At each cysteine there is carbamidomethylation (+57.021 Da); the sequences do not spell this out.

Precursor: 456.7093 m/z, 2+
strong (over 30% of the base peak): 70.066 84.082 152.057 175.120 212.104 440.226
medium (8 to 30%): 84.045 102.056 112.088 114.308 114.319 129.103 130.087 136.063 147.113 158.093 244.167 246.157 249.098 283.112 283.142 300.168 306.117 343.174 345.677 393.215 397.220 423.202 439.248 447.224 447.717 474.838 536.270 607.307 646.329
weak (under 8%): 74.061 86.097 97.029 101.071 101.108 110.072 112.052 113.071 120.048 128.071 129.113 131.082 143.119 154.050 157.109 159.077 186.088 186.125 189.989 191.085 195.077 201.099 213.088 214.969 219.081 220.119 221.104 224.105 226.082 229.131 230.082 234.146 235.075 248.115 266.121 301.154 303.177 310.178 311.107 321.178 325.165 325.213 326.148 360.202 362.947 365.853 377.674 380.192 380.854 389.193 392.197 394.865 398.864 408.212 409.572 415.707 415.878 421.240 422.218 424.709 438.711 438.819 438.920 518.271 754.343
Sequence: ASM[Oxidation]AGASSSK, probable, 90%
Modified residues: oxidation on M3
Elemental formula: C34H61N11O16S
Monoisotopic mass: 911.4018 Da
Matched intensity: 18%
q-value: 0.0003
Protein match: Treacle protein (TCOF1, Q13428)
Protein positions: 1035-1044
Species: Homo sapiens
Stretches of unproven order: A1-S2, G5-A6
Peak assignments: 84.082: Imm-K-NH3, 101.108: Imm-K, 129.103: y1-H2O+, 130.087: y1-NH3+, 131.082: a2+, 147.113: y1+, 159.077: b2+, 234.146: y2+, 321.178: y3+, 345.677: y8-CH4SO++, 377.674: y8++, 408.212: y4+, 424.709: p-CH4SO++, 536.270: y6+, 607.307: y7+, 754.343: y8+

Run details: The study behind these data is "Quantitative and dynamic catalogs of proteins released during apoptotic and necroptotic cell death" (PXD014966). Material from Homo sapiens was analysed. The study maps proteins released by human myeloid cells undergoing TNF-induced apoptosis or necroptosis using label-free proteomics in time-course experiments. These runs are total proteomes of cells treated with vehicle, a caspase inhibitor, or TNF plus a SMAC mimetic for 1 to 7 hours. Experimental condition: time: 3 h; method: label-free. Proteolytic enzyme: trypsin. The data were collected using HCD fragmentation.